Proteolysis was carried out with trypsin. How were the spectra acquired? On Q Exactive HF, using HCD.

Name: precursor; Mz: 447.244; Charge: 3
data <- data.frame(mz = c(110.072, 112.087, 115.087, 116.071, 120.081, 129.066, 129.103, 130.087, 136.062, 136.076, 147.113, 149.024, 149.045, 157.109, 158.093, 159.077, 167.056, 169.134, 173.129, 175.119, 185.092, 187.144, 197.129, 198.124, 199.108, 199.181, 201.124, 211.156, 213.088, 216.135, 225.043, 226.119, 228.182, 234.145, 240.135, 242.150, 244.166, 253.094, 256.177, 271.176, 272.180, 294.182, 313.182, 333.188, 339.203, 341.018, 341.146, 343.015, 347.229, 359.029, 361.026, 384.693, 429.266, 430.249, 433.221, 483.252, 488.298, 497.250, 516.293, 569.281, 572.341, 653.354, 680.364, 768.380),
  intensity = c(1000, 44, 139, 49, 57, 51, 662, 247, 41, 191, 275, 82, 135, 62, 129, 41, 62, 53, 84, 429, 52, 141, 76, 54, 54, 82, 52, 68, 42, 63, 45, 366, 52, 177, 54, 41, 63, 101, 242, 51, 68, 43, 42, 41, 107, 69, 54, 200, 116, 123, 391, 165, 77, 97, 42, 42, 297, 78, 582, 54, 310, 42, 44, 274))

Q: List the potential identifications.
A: RVPYHDPQISK - 99%

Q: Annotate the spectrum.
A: Imm-H at 110.07, Imm-R-NH3 at 112.09, b2-NH3^2 at 120.08, y1-H2O at 129.10, y1-NH3 at 130.09, Imm-Y at 136.08, y1 at 147.11, int(VP-CO) at 169.13, int(IS-CO) at 173.13, int(DP-CO) at 185.09, int(VP) at 197.13, int(PQ-CO) at 198.12, int(IS) at 201.12, int(DP) at 213.09, y2-H2O at 216.14, int(PQ) at 226.12, a2 at 228.18, y2 at 234.15, int(QI) at 242.15, int(HD) at 253.09, b2 at 256.18, int(PQI) at 339.20, int(DPQ) at 341.15, y3 at 347.23, b6^2 at 384.69, b7^2 at 433.22, a4 at 488.30, b8^2 at 497.25, b4 at 516.29, y5 at 572.34, b5 at 653.35, b6 at 768.38

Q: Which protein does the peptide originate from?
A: Nuclear protein MDM1 (Mdm1, Q9D067), residues 57 to 67.

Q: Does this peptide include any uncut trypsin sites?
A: The enzyme failed to cut after R1, giving a count of 1.

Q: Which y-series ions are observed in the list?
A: y1, y2, y3 and y5.